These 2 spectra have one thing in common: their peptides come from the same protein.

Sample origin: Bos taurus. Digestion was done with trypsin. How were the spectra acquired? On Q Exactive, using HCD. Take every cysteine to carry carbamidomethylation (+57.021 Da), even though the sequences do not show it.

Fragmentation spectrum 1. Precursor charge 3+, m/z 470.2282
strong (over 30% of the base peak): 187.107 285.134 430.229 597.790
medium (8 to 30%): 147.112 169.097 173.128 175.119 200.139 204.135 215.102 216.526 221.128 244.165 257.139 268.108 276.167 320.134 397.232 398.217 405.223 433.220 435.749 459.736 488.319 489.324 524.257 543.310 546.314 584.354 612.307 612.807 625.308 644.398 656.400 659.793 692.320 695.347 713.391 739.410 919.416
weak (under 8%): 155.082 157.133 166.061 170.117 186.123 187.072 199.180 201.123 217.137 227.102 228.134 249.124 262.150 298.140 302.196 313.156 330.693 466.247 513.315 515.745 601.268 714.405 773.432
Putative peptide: DVFEEEVRETR
Posterior probability: 99%
Peak annotations:
175.119	y1
276.167	y2
330.693	y5^2
459.736	y7^2
524.257	y8^2
597.790	y9^2
215.102	b2
515.745	y8-17^2
187.107	a2

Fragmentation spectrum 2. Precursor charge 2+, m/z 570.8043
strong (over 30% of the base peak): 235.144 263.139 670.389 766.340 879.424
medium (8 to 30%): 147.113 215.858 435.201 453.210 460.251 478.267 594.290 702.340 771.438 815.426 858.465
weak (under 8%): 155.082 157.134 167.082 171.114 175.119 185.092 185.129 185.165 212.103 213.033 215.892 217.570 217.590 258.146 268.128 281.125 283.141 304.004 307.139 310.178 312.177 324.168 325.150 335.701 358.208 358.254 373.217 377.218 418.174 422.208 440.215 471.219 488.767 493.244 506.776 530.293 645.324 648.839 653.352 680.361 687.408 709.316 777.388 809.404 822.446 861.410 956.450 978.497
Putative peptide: AGGPSTPLSPTR
Posterior probability: 99%
Peak annotations:
175.119	y1
373.217	y3
460.251	y4
670.389	y6
335.701	y6^2
771.438	y7
858.465	y8
478.267	y9^2
506.776	y10^2
283.141	b4
471.219	b6
653.352	y6-17
377.218	y7-18^2
453.210	b6-18
212.103	int. GGP
Further peaks fit a co-eluting peptide: YVLGDTAM(+15.99)QK, charge 2, m/z 571.28; its peaks: y1 147.113, b2 263.139, y3 422.208, y4 493.244, y5 594.290, y6 709.316, y7 766.340, y8 879.424, y9 978.497

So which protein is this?
Lamin-B2 (LMNB2, F1MJI7).

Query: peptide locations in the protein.
AGGPSTPLSPTR (33-44), DVFEEEVRETR (228-238).

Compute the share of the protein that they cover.
The protein has 628 residues and they cover 23 of them (4%).